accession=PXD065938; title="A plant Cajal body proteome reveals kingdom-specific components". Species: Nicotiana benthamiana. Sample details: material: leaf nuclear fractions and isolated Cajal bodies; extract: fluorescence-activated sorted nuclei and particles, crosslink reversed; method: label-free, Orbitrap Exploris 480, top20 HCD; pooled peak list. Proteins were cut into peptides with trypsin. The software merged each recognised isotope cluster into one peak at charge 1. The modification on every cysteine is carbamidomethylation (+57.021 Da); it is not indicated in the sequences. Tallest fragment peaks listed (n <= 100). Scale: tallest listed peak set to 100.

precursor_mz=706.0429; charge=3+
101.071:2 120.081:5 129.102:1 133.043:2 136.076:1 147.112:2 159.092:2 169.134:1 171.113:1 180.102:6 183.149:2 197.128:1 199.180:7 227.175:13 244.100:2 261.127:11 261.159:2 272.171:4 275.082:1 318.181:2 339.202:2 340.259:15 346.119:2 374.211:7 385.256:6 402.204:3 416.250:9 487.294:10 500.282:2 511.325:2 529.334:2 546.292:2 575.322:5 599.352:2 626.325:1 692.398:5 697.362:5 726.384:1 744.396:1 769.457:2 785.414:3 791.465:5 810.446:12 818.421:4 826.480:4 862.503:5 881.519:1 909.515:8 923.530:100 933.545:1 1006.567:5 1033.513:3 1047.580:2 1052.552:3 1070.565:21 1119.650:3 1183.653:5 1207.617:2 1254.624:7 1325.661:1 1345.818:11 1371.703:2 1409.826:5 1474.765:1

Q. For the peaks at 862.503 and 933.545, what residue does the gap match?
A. It works out to 71.042, which fits alanine (A) (residue mass 71.037).

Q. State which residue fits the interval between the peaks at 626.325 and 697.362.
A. Observed 71.037, residue mass 71.037, matched to alanine (A).

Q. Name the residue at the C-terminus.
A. Lysine, i.e. K.

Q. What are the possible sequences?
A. SGRPLDALVCNAAVYLPTAK
Confidence: confident

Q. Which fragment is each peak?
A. {"y1-H2O": 129.10, "imm. C(cam)": 133.04, "imm. Y": 136.08, "y1": 147.11, "y4": 416.25, "y5-H2O": 511.33, "y5": 529.33, "b6": 626.33, "y6": 692.40, "b7": 697.36, "y7": 791.47, "b8": 810.45, "y8": 862.50, "a9": 881.52, "b9": 909.52, "y9": 933.55, "y10": 1047.58, "y11": 1207.62, "b12": 1254.62, "b13": 1325.66}